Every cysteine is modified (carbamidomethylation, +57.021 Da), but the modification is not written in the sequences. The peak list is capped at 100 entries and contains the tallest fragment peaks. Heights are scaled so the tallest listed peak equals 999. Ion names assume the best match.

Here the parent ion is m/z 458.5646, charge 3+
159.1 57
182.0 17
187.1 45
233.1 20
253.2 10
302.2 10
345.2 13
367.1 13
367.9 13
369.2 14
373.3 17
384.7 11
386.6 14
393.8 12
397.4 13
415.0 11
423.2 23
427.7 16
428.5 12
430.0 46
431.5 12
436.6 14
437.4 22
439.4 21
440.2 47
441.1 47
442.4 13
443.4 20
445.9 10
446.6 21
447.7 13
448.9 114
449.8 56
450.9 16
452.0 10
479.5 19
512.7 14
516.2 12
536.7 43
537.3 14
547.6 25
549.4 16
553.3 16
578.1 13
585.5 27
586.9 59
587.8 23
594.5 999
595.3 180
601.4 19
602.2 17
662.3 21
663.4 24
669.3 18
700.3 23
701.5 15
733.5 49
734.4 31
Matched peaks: a2 (159.1), b2 (187.1), y11^2 (594.5), b7 (700.3)
Potential peptides: {"DAVSDDPSELVVK": 0.95}
Modifications: none | Chemical formula: C58H96N14O24 | Mass error: -0.2 ppm | Explained intensity: 45% | Backbone bonds with an ion: 2 of 12 | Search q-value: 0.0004 | From protein: Uncharacterized protein (KP509_34G014100, A0A8T2QHE2) | Protein's organism: Ceratopteris richardii | Neutral mass: 1372.672 Da

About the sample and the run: Organism(s): Ceratopteris richardii. Enzymatic digestion was performed using trypsin. Instrument | Orbitrap Fusion. The fragment scans are low resolution (about ±0.5 m/z).